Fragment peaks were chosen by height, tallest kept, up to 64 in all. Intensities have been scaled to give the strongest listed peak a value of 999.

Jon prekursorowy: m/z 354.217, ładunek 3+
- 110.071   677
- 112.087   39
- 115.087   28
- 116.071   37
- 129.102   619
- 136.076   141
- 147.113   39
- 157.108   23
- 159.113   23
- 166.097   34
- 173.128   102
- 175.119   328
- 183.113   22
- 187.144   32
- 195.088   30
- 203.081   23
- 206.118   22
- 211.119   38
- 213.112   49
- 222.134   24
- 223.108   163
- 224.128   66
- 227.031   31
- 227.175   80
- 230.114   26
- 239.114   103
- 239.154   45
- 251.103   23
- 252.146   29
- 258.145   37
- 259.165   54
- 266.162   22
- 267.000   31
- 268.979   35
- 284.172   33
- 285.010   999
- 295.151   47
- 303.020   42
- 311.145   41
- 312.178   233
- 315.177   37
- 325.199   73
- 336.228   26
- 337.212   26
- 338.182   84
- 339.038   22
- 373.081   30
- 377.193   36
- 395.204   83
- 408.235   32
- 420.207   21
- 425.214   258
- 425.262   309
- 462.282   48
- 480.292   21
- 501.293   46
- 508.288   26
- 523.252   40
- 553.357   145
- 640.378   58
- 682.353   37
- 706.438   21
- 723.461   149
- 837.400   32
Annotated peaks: 110.071 Imm-H, 112.087 Imm-R-17, 157.108 y1-18, 175.119 y1, 211.119 a2, 239.114 b2, 258.145 internal TVG, 295.151 y2-17, 312.178 y2, 338.182 b3, 377.193 b4-18, 395.204 b4, 408.235 y3-17, 425.262 y3, 480.292 a5, 508.288 b5, 553.357 y4, 706.438 y6-17, 723.461 y6
Peptide call: HTVGLKLHR
Match probability: 99%
PTMs: none | Formula: C47H81N17O11 | Monoisotopic mass: 1059.6301 Da | Explained intensity: 40% | Bonds covered: 7 of 8 | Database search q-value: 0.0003 | Organism: Homo sapiens | Observed mass: 1059.629 Da

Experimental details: Organism of origin: Homo sapiens. Sample conditions: material: lung tumor tissue; clinical group: non-small cell lung carcinoma; extract: MHC class I immunoprecipitation (W6/32), eluted peptides. Data were acquired on peptides that had not been treated with a protease. The spectra were recorded on orbitrap.